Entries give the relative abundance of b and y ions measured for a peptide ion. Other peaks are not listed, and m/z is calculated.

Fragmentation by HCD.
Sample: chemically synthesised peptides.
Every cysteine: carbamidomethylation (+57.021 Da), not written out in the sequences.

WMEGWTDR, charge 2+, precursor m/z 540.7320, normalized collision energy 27
(763.337,100%) [y6]
(634.294,38%) [y5]
(894.377,36%) [y7]
(391.194,20%) [y3]
(318.127,17%) [b2]
(577.273,8%) [y4]
(175.119,7%) [y1]
(447.170,5%) [b3]
(447.692,1%) [y7++]

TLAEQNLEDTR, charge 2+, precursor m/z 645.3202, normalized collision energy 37
(276.167,100%) [y2]
(1075.501,90%) [y9]
(215.139,62%) [b2]
(875.422,36%) [y7]
(1004.464,35%) [y8]
(747.363,33%) [y6]
(175.119,30%) [y1]
(520.236,20%) [y4]
(391.194,18%) [y3]
(633.320,18%) [y5]
(286.176,17%) [b3]
(415.219,2%) [b4]

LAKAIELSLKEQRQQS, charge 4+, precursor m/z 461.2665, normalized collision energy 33
(552.294,100%) [y9++]
(775.369,71%) [y6]
(452.236,64%) [y7++]
(608.836,57%) [y10++]
(765.418,49%) [y13++]
(384.261,41%) [b4]
(646.327,39%) [y5]
(626.387,36%) [b6]
(508.778,35%) [y8++]
(185.128,34%) [b2]
(903.464,33%) [y7]
(673.357,28%) [y11++]
(497.345,23%) [b5]
(553.313,23%) [y14+++]
(442.266,19%) [b12+++]
(313.223,18%) [b3]
(518.268,18%) [y4]
(729.899,15%) [y12++]
(106.050,13%) [y1]
(576.992,11%) [y15+++]
(1103.580,10%) [y9]
(313.697,8%) [b6++]
(1016.548,7%) [y8]
(234.108,6%) [y2]
(362.167,3%) [y3]
(1216.664,3%) [y10]
(829.465,2%) [y14++]
(1345.707,2%) [y11]
(249.176,1%) [b5++]
(826.503,1%) [b8]

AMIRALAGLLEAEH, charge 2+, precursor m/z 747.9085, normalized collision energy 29
(156.077,100%) [y1]
(1339.740,66%) [b13]
(1139.661,22%) [b11]
(897.534,19%) [b9]
(285.119,18%) [y2]
(1210.698,18%) [b12]
(356.156,16%) [y3]
(1010.618,14%) [b10]
(485.199,8%) [y4]
(505.813,7%) [b10++]
(570.334,7%) [b11++]
(656.391,6%) [b6]
(727.428,6%) [b7]
(449.271,5%) [b9++]
(472.270,5%) [b4]
(598.283,5%) [y5]
(768.389,4%) [y7]
(784.450,4%) [b8]
(605.852,3%) [b12++]
(646.870,3%) [y12++]
(839.426,3%) [y8]
(711.367,2%) [y6]
(952.510,2%) [y9]
(1023.547,2%) [y10]
(392.729,1%) [b8++]

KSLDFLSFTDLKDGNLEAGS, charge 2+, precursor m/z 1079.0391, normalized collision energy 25
(998.007,100%) [b18++]
(962.489,80%) [b17++]
(704.398,72%) [b6]
(444.245,61%) [b4]
(1003.505,52%) [y10]
(1026.518,50%) [b19++]
(1154.573,39%) [b10]
(938.498,32%) [b8]
(791.430,30%) [b7]
(897.967,28%) [b16++]
(890.421,24%) [y9]
(591.314,22%) [b5]
(1118.532,18%) [y11]
(1267.657,18%) [b11]
(1039.546,17%) [b9]
(1219.580,17%) [y12]
(647.299,12%) [y7]
(1453.681,12%) [y14]
(762.326,11%) [y8]
(841.425,11%) [b15++]
(1366.649,11%) [y13]
(329.218,9%) [b3]
(363.151,7%) [y4]
(502.256,7%) [y10++]
(1395.752,7%) [b12]
(216.134,5%) [b2]
(476.235,5%) [y5]
(234.108,4%) [y3]
(755.893,4%) [b13++]
(857.420,4%) [y16++]
(1014.992,4%) [y19++]
(1510.779,4%) [b13]
(163.071,2%) [y2]
(784.404,2%) [b14++]
(971.476,2%) [y18++]
(106.050,1%) [y1]